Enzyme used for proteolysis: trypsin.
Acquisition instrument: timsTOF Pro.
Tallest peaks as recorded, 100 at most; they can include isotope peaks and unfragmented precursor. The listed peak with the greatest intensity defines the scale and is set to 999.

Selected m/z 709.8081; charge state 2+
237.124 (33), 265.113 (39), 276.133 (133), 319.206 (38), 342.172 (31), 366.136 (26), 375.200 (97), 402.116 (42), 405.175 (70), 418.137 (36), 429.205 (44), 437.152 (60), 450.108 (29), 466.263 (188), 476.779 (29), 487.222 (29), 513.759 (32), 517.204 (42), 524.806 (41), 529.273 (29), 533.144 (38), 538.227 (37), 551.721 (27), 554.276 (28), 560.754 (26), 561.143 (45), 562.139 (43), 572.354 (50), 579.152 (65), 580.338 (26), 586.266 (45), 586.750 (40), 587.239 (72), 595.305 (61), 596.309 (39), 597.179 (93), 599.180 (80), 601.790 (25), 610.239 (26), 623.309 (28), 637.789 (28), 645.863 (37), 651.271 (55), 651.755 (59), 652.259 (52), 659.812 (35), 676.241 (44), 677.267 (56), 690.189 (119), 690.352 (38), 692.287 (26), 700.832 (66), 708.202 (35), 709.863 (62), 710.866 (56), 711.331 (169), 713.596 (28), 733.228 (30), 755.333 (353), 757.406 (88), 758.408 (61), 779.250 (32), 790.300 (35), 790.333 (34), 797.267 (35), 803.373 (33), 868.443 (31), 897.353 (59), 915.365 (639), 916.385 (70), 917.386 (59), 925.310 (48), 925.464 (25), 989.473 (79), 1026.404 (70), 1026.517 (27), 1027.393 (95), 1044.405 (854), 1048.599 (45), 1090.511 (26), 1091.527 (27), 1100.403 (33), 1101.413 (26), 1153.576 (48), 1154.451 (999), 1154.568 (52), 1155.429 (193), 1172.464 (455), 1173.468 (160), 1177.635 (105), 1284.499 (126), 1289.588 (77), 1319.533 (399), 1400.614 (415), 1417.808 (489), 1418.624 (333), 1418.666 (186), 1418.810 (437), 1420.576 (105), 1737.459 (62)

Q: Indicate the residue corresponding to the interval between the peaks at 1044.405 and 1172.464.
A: Gap: 128.059 | Match: glutamine (Q) | Residue mass: 128.059

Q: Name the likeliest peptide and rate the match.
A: VFQEC[Carbamidomethyl]C[Carbamidomethyl]EFATK
Conf.: 0.99
Competing matches: none

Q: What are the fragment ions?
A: 466.26 = y(4); 595.31 = y(5); 755.33 = y(6); 915.37 = y(7); 1044.41 = y(8); 1172.46 = y(9); 1319.53 = y(10); 375.20 = b(3); 1100.40 = b(8); 897.35 = y(7)-H2O; 1026.40 = y(8)-H2O; 1154.45 = y(9)-H2O; 1155.43 = y(9)-NH3; 651.76 = y(10)-NH3^2; 276.13 = internal FQ; 405.18 = internal FQE; 418.14 = internal QEC[Carbamidomethyl]; 450.11 = internal EC[Carbamidomethyl]C[Carbamidomethyl]; 579.15 = internal EC[Carbamidomethyl]C[Carbamidomethyl]E; 597.18 = internal C[Carbamidomethyl]C[Carbamidomethyl]EF; 596.31 = y(5)+i; 652.26 = y(10)-NH3^2+i; 1101.41 = b(8)+i; 1173.47 = y(9)+i

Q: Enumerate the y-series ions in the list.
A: y4, y5, y6, y7, y8, y9 and y10.

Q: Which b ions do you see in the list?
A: b3 and b8.